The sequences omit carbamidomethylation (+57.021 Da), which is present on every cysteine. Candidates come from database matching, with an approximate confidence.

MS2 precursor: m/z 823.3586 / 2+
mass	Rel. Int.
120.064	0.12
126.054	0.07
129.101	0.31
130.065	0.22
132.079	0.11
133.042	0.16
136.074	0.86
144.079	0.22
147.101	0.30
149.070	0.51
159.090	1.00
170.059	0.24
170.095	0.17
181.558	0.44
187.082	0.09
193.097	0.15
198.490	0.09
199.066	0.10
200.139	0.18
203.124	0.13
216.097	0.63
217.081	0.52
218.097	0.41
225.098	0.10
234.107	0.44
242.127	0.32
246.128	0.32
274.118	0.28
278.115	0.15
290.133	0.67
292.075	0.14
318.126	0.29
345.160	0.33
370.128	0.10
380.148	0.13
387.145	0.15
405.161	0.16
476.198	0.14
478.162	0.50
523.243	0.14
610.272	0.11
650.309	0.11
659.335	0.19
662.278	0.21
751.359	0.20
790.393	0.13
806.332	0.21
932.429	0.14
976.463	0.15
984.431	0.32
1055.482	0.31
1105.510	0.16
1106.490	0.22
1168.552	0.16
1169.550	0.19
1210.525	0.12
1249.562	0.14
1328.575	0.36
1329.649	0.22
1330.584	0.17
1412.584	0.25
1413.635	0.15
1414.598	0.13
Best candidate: WMCLAKWESGYNT
ID confidence: almost certain
Runners-up: none close
Modifications: only the fixed ones | Bonds covered: 9 of 12 | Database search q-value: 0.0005 | Observed mass: 1644.703 Da
Assigned peaks: y1+ = 120.064 | imm C(cam) = 133.042 | imm Y = 136.074 | imm W = 159.090 | internal AK = 200.139 | y2-H2O+ = 216.097 | y2-NH3+ = 217.081 | y2+ = 234.107 | internal YN = 278.115 | a2+ = 290.133 | internal MC = 292.075 | b2+ = 318.126 | internal CLA = 345.160 | y3-NH3+ = 380.148 | internal MCL = 405.161 | internal MCLA = 476.198 | b3+ = 478.162 | b5+ = 662.278 | b7+ = 976.463 | y8+ = 984.431 | y9+ = 1055.482 | b8+ = 1105.510 | y10+ = 1168.552 | y10+ iso1 = 1169.550 | b10+ = 1249.562 | y11+ = 1328.575

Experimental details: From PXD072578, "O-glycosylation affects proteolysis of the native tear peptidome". Derived from Homo sapiens. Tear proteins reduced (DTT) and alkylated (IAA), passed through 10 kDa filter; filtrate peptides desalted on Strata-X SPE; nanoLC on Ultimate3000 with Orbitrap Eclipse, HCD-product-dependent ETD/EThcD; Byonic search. Sample details: material: tear fluid; extract: endogenous peptides (10 kDa filtrate). The peptides were not produced by a protease digestion step. Instrument used: Orbitrap Eclipse. Fragmentation used: HCD.